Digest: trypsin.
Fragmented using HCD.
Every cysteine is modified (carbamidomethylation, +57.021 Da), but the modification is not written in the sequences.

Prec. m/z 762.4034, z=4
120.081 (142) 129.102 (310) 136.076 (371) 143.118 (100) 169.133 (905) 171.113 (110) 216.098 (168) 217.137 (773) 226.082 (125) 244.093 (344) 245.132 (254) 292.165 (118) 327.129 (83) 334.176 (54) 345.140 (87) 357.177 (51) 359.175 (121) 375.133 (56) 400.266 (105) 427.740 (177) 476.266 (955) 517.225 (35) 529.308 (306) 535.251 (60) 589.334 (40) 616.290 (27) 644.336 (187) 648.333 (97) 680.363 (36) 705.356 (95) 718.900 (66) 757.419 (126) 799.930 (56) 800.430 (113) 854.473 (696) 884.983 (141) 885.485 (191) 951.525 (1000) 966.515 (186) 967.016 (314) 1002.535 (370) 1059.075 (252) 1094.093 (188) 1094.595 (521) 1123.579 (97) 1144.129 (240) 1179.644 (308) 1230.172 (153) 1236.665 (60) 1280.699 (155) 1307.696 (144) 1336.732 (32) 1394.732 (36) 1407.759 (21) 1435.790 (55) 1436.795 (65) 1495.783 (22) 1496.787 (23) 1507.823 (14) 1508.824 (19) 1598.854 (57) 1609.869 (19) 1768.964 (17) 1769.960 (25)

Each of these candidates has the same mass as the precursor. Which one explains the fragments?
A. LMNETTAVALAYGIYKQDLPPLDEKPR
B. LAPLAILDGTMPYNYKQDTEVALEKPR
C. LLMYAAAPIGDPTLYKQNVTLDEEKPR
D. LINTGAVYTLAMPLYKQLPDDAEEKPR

The answer is A, LMNETTAVALAYGIYKQDLPPLDEKPR. Matched fragment ions of the b and y series: 19 for A, 2 for B, 3 for C and 3 for D.

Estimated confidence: very strong
Matched peaks:
  136.076 immonium Y
  143.118 AV-CO internal
  171.113 AV internal
  216.098 NE-CO internal
  217.137 a2
  226.082 NE-H2O internal
  244.093 NE internal
  245.132 b2
  292.165 YK internal
  327.129 NET-H2O internal
  334.176 YGI internal
  345.140 NET internal
  357.177 QDL internal
  359.175 b3
  375.133 MNE internal
  400.266 y3
  427.740 y7++
  476.266 y8++
  529.308 y4
  535.251 YKQD internal
  644.336 y5
  680.363 PPLDEK internal
  757.419 y6
  799.930 y13++
  854.473 y7
  884.983 y15++
  885.485 y15++ M+1
  951.525 y8
  966.515 y16++
  967.016 y16++ M+1
  1094.093 y19++
  1179.644 y10
  1307.696 y11
  1435.790 y12
  1436.795 y12 M+1
  1598.854 y13
  1768.964 y15
  1769.960 y15 M+1